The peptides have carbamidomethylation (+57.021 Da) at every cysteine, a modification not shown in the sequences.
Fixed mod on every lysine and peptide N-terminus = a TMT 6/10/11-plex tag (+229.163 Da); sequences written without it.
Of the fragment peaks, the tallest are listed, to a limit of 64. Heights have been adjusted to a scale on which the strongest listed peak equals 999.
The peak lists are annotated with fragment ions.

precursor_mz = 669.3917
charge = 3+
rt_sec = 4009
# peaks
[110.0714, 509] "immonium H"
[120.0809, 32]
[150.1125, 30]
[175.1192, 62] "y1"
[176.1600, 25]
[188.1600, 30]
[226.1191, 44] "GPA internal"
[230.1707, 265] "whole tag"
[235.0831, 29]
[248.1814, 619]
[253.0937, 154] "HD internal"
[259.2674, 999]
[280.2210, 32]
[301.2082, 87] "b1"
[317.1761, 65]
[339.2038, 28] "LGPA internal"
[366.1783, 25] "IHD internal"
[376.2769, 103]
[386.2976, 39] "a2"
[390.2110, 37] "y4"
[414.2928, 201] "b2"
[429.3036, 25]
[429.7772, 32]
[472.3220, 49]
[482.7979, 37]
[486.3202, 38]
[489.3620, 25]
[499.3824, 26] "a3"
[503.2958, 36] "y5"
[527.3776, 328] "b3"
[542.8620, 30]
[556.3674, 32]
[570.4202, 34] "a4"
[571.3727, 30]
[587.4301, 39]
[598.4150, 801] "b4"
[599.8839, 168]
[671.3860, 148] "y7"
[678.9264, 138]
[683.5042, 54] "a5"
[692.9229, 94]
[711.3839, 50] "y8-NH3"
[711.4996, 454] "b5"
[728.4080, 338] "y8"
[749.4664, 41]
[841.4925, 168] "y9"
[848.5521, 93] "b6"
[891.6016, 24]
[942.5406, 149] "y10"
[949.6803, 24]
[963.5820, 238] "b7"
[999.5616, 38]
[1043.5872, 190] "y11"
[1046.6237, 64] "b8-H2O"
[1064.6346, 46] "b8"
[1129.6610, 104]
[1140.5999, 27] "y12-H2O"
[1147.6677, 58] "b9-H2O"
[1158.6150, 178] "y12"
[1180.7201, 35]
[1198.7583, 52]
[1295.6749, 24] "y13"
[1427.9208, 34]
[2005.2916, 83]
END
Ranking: {"AIIAIHDTTLGPALGGTR": "high, 99%"}
Modified residues: only the fixed ones
Elemental formula: C86[13C]4H153N24[15N]O26
Monoisotopic mass: 2005.1523 Da
Precursor error: +0.5 ppm
Matched intensity: 61%
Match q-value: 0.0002
From protein: Leucine dehydrogenase (yqiT, P54531)
Measured neutral mass: 2005.153 Da
Residues whose order the peaks leave open: P12-A13, G15-T17

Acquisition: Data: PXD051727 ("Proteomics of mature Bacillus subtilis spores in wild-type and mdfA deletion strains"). The sample material stems from Bacillus subtilis PY79. Recorded for this sample: strain: PY79; material: mature spores; extract: high pH reversed-phase peptide fraction; fraction: 8. The proteins had been digested by trypsin. The peptides were measured on Orbitrap Fusion.